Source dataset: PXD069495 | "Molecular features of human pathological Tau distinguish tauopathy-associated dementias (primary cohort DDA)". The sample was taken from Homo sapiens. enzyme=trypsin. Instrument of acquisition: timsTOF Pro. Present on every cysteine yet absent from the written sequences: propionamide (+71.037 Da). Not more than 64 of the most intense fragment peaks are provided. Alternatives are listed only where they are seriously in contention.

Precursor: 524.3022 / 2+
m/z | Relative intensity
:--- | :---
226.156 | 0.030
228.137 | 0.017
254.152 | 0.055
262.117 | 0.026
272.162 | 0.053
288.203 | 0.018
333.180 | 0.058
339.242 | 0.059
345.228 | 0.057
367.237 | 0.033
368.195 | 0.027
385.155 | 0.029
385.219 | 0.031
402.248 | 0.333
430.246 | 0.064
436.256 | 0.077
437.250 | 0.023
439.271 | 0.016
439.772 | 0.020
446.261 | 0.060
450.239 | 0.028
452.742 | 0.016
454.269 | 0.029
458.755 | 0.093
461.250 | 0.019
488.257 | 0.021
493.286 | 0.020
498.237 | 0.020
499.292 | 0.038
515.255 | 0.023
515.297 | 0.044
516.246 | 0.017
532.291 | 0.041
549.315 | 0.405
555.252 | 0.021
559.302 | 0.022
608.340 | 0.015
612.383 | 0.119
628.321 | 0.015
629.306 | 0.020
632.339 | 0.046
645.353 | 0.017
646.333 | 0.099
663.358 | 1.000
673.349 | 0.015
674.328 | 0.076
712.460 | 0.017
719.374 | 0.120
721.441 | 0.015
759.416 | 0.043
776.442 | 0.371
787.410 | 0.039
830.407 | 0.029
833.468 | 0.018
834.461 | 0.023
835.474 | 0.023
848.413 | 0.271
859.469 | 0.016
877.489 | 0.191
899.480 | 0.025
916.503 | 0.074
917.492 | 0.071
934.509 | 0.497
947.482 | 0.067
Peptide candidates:
* LGTLNFGGIR, secure
Elemental formula: C47H78N14O13
Calculated mass: 1046.5873 Da
Mass error: +2.4 ppm
Matched intensity: 69%
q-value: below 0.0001
Protein match: V-type proton ATPase 116 kDa subunit a 1 (ATP6V0A1, Q93050)
Location: 668-677
Organism: Homo sapiens
Observed mass: 1046.590 Da
Termini: one end was not made by the enzyme
Marked peaks: 288.203 y2 | 345.228 y3 | 402.248 y4 | 549.315 y5 | 663.358 y6 | 776.442 y7 | 877.489 y8 | 934.509 y9 | 272.162 b3 | 499.292 b5 | 385.219 y4-NH3 | 532.291 y5-NH3 | 646.333 y6-NH3 | 759.416 y7-NH3 | 859.469 y8-H2O | 430.246 y8-H2O 2+ | 916.503 y9-H2O | 917.492 y9-NH3 | 458.755 y9-H2O 2+ | 254.152 b3-H2O | 367.237 b4-H2O | 515.297 precursor-H2O 2+ | 262.117 int. NF